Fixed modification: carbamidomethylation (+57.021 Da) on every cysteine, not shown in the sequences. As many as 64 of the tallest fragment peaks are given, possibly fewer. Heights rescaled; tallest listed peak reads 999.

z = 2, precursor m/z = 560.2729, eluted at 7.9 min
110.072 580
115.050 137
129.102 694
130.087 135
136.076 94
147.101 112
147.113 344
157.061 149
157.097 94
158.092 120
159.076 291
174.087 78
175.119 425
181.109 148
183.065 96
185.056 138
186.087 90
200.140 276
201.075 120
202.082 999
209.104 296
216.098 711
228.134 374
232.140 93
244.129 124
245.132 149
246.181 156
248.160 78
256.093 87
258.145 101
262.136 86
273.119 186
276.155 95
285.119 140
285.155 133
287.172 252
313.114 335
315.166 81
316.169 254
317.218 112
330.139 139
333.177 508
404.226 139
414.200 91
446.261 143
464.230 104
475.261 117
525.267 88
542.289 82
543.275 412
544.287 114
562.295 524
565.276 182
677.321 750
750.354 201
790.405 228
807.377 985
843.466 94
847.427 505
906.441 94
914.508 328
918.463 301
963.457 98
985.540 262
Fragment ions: 175.119 y1 +R, 404.226 y4 +SAA, 475.261 y5 +A, 562.295 y6 +S, 677.321 y7 +D, 790.405 y8 +L, 847.427 y9 +G, 918.463 y10 +A, 202.082 b2 +SN, 273.119 b3 +A, 330.139 b4 +G, 158.092 y1-NH3, 544.287 y6-H2O, 185.056 b2-NH3, 256.093 b3-NH3, 313.114 b4-NH3, 174.087 a2
Rank 1: SNAGLDSASAAR
Assignment confidence: 0.99
Modifications: none; Formula: C43H74N16O19; Calculated monoisotopic mass: 1118.5316 Da; Precursor error: -0.3 ppm; Matched intensity: 34%; Bond coverage: 8 of 11; Species: Chlamydomonas reinhardtii

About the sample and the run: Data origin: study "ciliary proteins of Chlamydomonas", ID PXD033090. In terms of species, the sample is from Chlamydomonas reinhardtii. Sample details: strain: 21gr (CC-1690, mt+); genotype: wild type; material: cilia. The digesting enzyme was trypsin. Recorded with HCD fragmentation (instrument: Q Exactive HF).